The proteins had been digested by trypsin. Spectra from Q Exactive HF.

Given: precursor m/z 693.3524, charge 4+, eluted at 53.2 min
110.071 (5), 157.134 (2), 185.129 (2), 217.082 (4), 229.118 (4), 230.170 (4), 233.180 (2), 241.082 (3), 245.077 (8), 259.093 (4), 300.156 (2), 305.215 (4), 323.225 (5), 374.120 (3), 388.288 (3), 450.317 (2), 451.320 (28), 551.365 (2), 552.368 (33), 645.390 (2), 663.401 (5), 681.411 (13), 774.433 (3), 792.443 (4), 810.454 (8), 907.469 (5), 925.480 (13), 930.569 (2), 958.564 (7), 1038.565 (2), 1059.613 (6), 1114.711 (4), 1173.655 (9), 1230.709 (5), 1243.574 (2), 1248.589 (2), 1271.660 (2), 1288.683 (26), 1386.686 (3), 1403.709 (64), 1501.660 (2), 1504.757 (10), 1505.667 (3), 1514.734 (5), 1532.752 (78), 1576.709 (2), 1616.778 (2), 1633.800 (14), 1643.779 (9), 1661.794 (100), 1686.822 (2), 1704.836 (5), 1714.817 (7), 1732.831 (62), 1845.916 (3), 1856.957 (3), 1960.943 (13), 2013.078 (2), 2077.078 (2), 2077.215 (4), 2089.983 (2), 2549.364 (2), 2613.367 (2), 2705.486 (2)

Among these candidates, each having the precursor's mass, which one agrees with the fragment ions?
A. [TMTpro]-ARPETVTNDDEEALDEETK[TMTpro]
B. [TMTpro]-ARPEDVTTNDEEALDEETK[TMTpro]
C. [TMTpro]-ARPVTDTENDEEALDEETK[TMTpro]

Final answer: A, [TMTpro]-ARPETVTNDDEEALDEETK[TMTpro]. Ion types: b and y; matched: 17 for A, 14 for B and 14 for C.

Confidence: 98%
Peak labels:
int AL-CO: 157.134
int AL: 185.129
int DE-CO: 217.082
int LD: 229.118
int EE-H2O: 241.082
int DE: 245.077
int EE: 259.093
int ALD: 300.156
whole tag: 305.215
int DEE: 374.120
y1: 451.320
y2: 552.368
y3-H2O: 663.401
y3: 681.411
y4-H2O: 792.443
y4: 810.454
y5-H2O: 907.469
y5: 925.480
a6: 930.569
b6: 958.564
y6: 1038.565
b7: 1059.613
b8: 1173.655
b9-NH3: 1271.660
b9: 1288.683
b10-NH3: 1386.686
b10: 1403.709
a11: 1504.757
b11-H2O: 1514.734
b11: 1532.752
a12: 1633.800
b12-H2O: 1643.779
b12: 1661.794
a13: 1704.836
b13-H2O: 1714.817
b13: 1732.831
b14: 1845.916
b15: 1960.943
b16: 2089.983